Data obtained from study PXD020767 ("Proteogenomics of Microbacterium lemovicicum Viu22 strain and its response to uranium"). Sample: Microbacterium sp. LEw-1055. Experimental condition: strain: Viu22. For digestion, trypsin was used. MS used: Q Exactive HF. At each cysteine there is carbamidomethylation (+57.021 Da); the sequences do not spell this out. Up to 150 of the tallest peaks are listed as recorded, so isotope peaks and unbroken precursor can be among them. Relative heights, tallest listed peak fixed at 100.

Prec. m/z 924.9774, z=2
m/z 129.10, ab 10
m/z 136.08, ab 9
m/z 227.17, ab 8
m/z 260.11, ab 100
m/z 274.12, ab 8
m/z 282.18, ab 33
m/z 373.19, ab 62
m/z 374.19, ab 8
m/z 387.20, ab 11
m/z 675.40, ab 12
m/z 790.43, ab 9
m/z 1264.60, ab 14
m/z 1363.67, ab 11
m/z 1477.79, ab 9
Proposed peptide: VCLLVDDMIDTGGTIVK (90%)
Modified residues: only the fixed ones | Formula: C79H137N19O27S2 | Calculated mass: 1847.9373 Da | Intensity explained: 83% | Cleavages seen: 6 of 16 | Measured neutral mass: 1847.940 Da
Annotated peaks: 260.11: b2, 373.19: b3, 1264.60: y12, 675.40: y7, 1363.67: y13, 387.20: y8-17^2, 129.10: y1-18, 790.43: y8, 227.17: internal LL, 274.12: internal CL, 374.19: b3 isotope